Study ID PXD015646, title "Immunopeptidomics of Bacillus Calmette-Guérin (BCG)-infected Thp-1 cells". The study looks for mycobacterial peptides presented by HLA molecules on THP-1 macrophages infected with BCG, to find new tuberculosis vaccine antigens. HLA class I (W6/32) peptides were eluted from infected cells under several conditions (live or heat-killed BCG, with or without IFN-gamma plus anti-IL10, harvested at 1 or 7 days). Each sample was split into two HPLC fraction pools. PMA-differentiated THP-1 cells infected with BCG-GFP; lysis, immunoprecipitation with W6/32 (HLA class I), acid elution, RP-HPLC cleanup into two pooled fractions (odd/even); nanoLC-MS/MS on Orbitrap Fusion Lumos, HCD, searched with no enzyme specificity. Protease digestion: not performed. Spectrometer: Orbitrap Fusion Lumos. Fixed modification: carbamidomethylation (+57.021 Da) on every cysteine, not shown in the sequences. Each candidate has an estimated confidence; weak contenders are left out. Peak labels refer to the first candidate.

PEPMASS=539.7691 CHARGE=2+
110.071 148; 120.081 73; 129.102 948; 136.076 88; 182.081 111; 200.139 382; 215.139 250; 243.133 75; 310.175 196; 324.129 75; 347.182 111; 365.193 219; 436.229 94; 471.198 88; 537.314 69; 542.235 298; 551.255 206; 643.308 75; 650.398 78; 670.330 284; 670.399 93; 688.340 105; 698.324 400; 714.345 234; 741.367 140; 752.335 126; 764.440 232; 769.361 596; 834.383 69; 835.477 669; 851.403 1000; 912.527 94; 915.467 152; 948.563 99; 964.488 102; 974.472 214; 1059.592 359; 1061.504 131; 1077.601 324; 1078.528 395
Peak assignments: y1 +Y 182.081 | y2 +K 310.175 | y5 +DFA 643.308 | y6 +A 714.345 | y7 +H 851.403 | y8 +L 964.488 | b3 +NLH 365.193 | b4 +A 436.229 | b5 +D 551.255 | b6 +F 698.324 | b7 +A 769.361 | y7-17 834.383 | b3-18 347.182 | b7-17 752.335 | a2 200.139 | a6 670.330 | a7 741.367 | parent 1078.528 | internal HAD 324.129 | internal HADF 471.198 | Imm-H 110.071 | Imm-F 120.081 | Imm-Y 136.076
Candidates, best first:
1) NLHADFAKY, 0.99
Chemical formula: C50H71N13O14; Theoretical neutral mass: 1077.5243 Da; Precursor error: -0.6 ppm; Matched intensity: 55%; Backbone bonds with an ion: 8 of 8; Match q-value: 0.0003; From protein: Dedicator of cytokinesis protein 10 (DOCK10, Q96BY6); Position in protein: 332-340; Neutral mass: 1077.524 Da